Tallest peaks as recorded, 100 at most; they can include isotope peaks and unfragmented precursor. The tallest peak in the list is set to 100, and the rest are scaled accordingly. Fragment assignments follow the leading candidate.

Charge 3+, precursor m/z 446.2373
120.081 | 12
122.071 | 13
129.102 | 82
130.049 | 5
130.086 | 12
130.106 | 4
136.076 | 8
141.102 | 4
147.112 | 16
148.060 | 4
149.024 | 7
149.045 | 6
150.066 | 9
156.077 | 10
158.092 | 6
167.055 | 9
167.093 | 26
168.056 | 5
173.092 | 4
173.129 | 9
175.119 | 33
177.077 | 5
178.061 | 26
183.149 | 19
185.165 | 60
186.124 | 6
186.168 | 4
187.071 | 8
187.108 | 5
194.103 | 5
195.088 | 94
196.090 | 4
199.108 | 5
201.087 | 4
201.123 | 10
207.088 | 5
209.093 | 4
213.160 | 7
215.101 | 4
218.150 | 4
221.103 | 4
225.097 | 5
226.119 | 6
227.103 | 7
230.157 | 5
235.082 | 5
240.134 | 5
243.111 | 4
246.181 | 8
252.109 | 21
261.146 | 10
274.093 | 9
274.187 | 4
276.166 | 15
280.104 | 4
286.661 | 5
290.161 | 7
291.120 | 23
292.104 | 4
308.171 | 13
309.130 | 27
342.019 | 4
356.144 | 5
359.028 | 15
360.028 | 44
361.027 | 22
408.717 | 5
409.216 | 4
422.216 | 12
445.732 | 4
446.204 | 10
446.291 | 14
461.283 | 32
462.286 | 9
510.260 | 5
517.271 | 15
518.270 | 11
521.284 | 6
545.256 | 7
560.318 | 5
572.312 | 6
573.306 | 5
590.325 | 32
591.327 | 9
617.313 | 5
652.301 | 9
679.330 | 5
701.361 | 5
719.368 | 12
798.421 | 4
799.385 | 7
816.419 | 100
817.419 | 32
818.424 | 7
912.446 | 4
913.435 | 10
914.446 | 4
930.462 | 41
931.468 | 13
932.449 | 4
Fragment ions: 175.119 y1; 276.166 y2; 461.283 y4; 590.325 y5; 719.368 y6; 816.419 y7; 408.717 y7++; 930.462 y8; 213.160 b2; 521.284 b5; 261.146 b5++; 158.092 y1-NH3; 572.312 y5-H2O; 573.306 y5-NH3; 286.661 y5-H2O++; 701.361 y6-H2O; 798.421 y7-H2O; 799.385 y7-NH3; 912.446 y8-H2O; 913.435 y8-NH3; 185.165 a2; 308.171 int IGH; 309.130 int GHN; 356.144 int PEE; 422.216 int IGHN; 186.168 a2 M+1; 409.216 y7++ M+1; 462.286 y4 M+1; 591.327 y5 M+1; 817.419 y7 M+1; 818.424 y7 M+2; 914.446 y8-NH3 M+1; 931.468 y8 M+1
Potential peptides:
* VIGHNPEEGKTR (very high)
Mods: none | Molecular formula: C56H93N19O19 | Monoisotopic mass: 1335.6895 Da | Error: +0.4 ppm | Matched intensity: 42% | Bonds covered: 8 of 11 | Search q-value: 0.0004 | Precursor neutral mass: 1335.690 Da | Peptide ends: one end was not made by the enzyme | Residues whose order the peaks leave open: V1-I2, G3-H4, G9-K10

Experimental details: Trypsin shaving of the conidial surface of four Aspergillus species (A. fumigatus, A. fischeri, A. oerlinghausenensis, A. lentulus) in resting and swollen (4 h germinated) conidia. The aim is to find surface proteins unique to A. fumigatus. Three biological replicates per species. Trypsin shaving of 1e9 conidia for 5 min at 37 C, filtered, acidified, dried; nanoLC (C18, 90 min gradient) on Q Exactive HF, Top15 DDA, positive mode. The peptides come from proteins digested with trypsin. Data were collected on Q Exactive HF.